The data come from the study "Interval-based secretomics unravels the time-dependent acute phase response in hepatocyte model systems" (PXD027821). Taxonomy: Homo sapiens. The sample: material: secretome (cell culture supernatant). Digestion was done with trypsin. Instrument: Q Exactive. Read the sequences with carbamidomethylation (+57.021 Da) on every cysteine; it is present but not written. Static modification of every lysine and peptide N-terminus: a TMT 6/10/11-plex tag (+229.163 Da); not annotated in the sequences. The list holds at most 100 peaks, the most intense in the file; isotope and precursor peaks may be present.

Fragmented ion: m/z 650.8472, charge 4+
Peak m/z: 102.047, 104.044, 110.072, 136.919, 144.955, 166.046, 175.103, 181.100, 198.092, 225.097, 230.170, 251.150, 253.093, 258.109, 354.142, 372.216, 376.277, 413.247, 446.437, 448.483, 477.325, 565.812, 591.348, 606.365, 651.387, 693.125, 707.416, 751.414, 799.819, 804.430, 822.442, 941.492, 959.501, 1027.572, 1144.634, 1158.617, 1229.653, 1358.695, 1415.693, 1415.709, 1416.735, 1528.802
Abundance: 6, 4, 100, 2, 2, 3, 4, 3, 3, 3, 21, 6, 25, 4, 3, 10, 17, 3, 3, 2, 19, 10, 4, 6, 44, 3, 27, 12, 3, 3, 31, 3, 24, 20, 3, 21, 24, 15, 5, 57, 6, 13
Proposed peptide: ERVEAVNMAEGIIHDTETK
ID confidence: very strong
Modifications: only the fixed ones
Error: -3.2 ppm
Bond coverage: 13 of 18
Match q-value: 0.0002
From protein: Stress-70 protein, mitochondrial (HSPA9, P38646)
Organism: Homo sapiens
Measured neutral mass: 2599.360 Da
Stretches of unproven order: E1-E4, A5-N7
Interpreted peaks:
| m/z | ion |
|---|---|
| 110.072 | imm H |
| 225.097 | internal HD-CO |
| 230.170 | tag ion |
| 251.150 | internal IH |
| 253.093 | internal HD |
| 258.109 | internal AEG |
| 354.142 | internal HDT |
| 372.216 | b4++ |
| 376.277 | y1 |
| 477.325 | y2 |
| 606.365 | y3 |
| 707.416 | y4 |
| 804.430 | y5-H2O |
| 822.442 | y5 |
| 941.492 | y6-H2O |
| 959.501 | y6 |
| 1027.572 | b7 |
| 1158.617 | b8 |
| 1229.653 | b9 |
| 1358.695 | b10 |
| 1415.709 | b11 |
| 1528.802 | b12 |